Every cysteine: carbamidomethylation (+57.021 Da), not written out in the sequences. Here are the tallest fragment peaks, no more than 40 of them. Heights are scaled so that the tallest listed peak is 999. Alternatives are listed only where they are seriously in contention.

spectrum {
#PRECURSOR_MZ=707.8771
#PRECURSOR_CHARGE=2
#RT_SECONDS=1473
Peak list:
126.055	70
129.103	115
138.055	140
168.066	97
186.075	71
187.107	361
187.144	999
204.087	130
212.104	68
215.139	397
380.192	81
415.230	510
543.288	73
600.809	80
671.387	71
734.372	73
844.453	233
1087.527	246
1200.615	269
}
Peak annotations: 415.230 [y4], 543.288 [y5 +Q], 671.387 [y6 +K], 1087.527 [y10], 1200.615 [y11 +L], 600.809 [y11^2+], 215.139 [b2 +TI], 129.103 [y1-H2O], 187.144 [a2]
Candidates, best first:
  TILDEATKQPGNK, 90%
Modifications: none
Backbone bonds with an ion: 5 of 12
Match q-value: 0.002
Observed mass: 1413.740 Da
Residues whose order the peaks leave open: T1-I2, D4-T7, P10-K13

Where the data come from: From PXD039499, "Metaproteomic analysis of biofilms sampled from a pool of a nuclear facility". Bead-beating extraction, short SDS-PAGE band, reduction and alkylation, trypsin digestion; nanoLC on C18, 60 min gradient, Q Exactive HF data-dependent top20. Sample details: organism: biofilm bacterial community (Sphingomonas, Caulobacter, Acidovorax); material: biofilm scraped from pool wall; setting: storage pool for radioactive materials in a nuclear facility. Cleaved with trypsin. Mass spectrometer used: Q Exactive HF.